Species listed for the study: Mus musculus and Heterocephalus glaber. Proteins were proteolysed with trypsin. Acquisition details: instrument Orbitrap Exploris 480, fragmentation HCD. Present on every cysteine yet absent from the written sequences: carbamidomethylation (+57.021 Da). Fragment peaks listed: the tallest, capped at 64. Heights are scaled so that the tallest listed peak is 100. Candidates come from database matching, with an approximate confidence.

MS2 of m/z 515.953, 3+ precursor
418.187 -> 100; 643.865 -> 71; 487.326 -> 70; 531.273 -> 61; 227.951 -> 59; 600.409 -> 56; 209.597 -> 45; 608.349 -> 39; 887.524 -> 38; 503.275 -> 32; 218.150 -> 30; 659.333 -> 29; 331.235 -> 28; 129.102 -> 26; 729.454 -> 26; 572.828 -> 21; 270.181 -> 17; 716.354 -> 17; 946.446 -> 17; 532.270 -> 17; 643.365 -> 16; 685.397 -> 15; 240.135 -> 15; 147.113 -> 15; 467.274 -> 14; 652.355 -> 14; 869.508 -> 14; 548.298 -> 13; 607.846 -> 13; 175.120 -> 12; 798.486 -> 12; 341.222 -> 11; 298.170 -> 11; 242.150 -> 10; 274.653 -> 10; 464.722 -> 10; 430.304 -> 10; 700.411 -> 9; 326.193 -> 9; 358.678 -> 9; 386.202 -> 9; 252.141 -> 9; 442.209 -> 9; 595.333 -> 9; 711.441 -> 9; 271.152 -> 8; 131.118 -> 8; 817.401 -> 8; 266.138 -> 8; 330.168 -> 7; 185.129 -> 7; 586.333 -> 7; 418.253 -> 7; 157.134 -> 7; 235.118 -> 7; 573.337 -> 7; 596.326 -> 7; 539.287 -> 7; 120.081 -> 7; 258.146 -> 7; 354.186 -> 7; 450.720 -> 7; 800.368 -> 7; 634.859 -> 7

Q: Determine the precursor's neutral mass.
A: The calculation (m/z − 1.00728) × 3 returns 1544.837 Da.

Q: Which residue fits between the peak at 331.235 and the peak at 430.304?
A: They sit 99.069 apart, and that matches valine (V) (residue mass 99.068).

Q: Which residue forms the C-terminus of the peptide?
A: Lysine, i.e. K.

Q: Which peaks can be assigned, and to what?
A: 147.113 y1 | 218.150 y2 | 331.235 y3 | 430.304 y4 | 487.326 y5 | 600.409 y6 | 729.454 y7 | 887.524 y9 | 271.152 b2 | 418.187 b3 | 209.597 b3^2 | 531.273 b4 | 266.138 b4^2 | 659.333 b5 | 330.168 b5^2 | 716.354 b6 | 358.678 b6^2 | 817.401 b7 | 946.446 b8 | 129.102 y1-18 | 711.441 y7-18 | 869.508 y9-18 | 467.274 b4-64 | 595.333 b5-64 | 652.355 b6-64 | 800.368 b7-17 | 464.722 b8-18^2 | 503.275 a4 | 157.134 internal LA-28 | 185.129 internal LA | 242.150 internal LQ | 270.181 internal IGV | 341.222 internal GVLA

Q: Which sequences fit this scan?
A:
1) RNM[Oxidation]LQGTEIGVLAK (0.99)

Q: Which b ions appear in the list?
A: b2, b3, b4, b5, b6, b7 and b8.

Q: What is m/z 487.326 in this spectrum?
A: m/z 487.326, ion y5, the last 5 residues (GVLAK), charge 1+.

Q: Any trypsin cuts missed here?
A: 1, namely after R1.

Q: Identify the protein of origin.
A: GTP:AMP phosphotransferase AK3, mitochondrial (Ak3, A0AAX6NW47, Heterocephalus glaber), residues 44 to 57.